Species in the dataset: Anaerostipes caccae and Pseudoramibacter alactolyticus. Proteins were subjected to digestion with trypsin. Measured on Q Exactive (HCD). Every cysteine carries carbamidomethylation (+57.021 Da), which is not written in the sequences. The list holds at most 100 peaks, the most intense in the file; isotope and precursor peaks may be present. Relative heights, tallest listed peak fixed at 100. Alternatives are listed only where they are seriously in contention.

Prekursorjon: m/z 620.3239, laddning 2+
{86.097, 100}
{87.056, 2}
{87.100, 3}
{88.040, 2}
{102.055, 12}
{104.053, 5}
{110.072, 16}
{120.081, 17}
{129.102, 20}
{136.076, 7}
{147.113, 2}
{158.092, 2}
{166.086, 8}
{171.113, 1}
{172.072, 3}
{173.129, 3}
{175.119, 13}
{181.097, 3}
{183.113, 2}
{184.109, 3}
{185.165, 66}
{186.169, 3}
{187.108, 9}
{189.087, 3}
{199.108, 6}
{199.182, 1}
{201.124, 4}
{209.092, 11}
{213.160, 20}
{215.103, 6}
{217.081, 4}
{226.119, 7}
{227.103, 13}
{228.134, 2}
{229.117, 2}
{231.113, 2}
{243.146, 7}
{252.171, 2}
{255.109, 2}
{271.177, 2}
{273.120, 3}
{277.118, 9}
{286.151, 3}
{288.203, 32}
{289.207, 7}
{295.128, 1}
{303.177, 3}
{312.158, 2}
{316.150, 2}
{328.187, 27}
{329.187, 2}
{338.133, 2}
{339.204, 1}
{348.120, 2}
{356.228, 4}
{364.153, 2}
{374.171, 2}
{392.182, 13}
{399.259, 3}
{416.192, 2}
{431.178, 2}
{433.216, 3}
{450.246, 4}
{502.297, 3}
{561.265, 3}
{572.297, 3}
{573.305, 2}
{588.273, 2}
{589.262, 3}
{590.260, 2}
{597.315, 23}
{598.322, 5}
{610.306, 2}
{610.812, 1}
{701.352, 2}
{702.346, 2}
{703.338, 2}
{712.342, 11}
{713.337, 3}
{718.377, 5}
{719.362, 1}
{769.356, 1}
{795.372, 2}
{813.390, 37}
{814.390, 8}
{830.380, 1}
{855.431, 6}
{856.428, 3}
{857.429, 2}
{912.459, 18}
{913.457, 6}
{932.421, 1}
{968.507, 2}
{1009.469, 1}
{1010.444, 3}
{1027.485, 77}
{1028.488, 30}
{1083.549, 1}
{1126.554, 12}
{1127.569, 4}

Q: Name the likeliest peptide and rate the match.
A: IVDVTDFFQR
Reliability: 0.99

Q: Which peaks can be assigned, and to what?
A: 175.119 = y1, 303.177 = y2, 450.246 = y3, 597.315 = y4, 712.342 = y5, 813.390 = y6, 912.459 = y7, 1027.485 = y8, 1126.554 = y9, 213.160 = b2, 328.187 = b3, 158.092 = y1-NH3, 286.151 = y2-NH3, 433.216 = y3-NH3, 795.372 = y6-H2O, 1009.469 = y8-H2O, 185.165 = a2, 173.129 = internal VT-CO, 183.113 = internal VT-H2O, 187.108 = internal VD-CO, 189.087 = internal TD-CO, 201.124 = internal VT, 215.103 = internal VD, 217.081 = internal TD, 316.150 = internal DVT, 364.153 = internal TDF, 431.178 = internal DVTD, 86.097 = imm(L/I), 88.040 = imm(D), 120.081 = imm(F), 87.100 = imm(L/I) M+1, 186.169 = a2 M+1, 329.187 = b3 M+1, 598.322 = y4 M+1, 814.390 = y6 M+1, 913.457 = y7 M+1, 1028.488 = y8 M+1

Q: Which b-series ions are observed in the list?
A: b2 and b3.

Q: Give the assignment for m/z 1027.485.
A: It is y8 at m/z 1027.485: the last 8 residues (DVTDFFQR), charge 1+.